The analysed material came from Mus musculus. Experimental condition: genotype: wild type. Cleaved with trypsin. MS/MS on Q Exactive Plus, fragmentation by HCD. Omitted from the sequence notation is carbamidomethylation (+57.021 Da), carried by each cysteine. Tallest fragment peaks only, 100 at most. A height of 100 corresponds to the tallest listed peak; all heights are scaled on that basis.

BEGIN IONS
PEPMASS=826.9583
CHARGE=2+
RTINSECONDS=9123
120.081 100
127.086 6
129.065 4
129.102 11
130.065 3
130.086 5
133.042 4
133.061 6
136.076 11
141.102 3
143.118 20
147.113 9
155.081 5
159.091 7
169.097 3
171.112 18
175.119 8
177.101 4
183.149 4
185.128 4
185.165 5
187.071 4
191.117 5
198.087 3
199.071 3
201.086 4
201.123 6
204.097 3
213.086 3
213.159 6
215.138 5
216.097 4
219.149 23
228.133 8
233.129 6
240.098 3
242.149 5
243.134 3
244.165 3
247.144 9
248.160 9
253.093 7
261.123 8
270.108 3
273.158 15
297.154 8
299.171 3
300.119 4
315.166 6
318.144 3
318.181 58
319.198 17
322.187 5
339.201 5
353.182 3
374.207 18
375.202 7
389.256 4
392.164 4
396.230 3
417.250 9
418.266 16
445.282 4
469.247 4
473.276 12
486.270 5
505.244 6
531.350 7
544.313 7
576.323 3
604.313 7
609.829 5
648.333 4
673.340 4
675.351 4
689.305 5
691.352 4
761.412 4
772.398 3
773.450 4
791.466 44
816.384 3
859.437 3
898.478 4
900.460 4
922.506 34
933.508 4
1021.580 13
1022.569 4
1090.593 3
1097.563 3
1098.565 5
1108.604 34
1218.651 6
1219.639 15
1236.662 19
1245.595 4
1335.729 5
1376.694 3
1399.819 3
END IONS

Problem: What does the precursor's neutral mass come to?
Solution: 1651.902 Da [(m/z − 1.00728) × 2].

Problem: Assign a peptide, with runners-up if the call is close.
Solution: GIFVQSVMPYLVATK (99%)

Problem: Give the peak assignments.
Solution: 120.08: imm. F, 129.10: y1-H2O, 130.09: y1-NH3, 136.08: imm. Y, 143.12: a2, 147.11: y1, 171.11: b2, 185.17: internal LV-CO, 198.09: internal QS-H2O, 213.16: internal LV, 216.10: internal QS, 219.15: internal FV-CO, 228.13: internal VQ, 233.13: internal PY-CO, 247.14: internal FV, 248.16: y2, 261.12: internal PY, 297.15: internal VQS-H2O, 315.17: internal VQS, 318.18: b3, 319.20: y3, 374.21: internal PYL, 375.20: internal FVQ, 389.26: a4, 392.16: internal MPY, 417.25: b4, 418.27: y4, 473.28: internal PYLV, 505.24: internal MPYL, 531.35: y5, 544.31: internal PYLVA, 609.83: y11-H2O^2, 773.45: y7-H2O, 791.47: y7, 922.51: y8, 1021.58: y9, 1090.59: y10-H2O, 1108.60: y10, 1218.65: y11-H2O, 1219.64: y11-NH3, 1236.66: y11, 1335.73: y12

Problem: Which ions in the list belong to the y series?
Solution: y1, y2, y3, y4, y5, y7, y8, y9, y10, y11 and y12.

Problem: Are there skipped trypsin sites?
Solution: Count: 0.